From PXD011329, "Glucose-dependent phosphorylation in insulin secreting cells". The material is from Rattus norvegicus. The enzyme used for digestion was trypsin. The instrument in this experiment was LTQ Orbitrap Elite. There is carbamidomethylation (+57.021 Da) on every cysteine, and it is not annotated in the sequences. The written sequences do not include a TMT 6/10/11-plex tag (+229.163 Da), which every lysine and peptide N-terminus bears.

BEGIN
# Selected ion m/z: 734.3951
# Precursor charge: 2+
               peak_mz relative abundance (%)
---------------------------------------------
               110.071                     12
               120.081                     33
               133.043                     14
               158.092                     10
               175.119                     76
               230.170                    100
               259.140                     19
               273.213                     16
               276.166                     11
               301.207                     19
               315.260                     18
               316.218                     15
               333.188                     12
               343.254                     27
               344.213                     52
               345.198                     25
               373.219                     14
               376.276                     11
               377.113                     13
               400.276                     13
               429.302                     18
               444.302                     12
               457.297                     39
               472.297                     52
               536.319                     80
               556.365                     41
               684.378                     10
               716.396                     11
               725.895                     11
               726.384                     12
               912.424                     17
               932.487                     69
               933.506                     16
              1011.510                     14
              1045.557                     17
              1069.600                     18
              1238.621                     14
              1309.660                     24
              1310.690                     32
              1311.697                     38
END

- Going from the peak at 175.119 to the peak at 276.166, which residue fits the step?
  The interval measures 101.047 and matches threonine (T), residue mass 101.048.

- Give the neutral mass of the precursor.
  By the relation M = (m/z − 1.00728) × 2, M is 1466.776 Da.

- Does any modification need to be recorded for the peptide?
  None to report.

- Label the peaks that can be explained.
  175.119: y1 +R
276.166: y2 +T
536.319: y4 +LF
912.424: y7 +CTD
344.213: b1 +N
457.297: b2 +L
556.365: b3 +V
716.396: b4 +C
1045.557: b7 +TDL
158.092: y1-NH3
259.140: y2-NH3
316.218: a1
429.302: a2
377.113: internal-CTD
120.081: immonium F
133.043: immonium C(cam)
230.170: tag ion

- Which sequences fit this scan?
  NLVCTDLFTR
Confidence: 0.99
Other candidates: none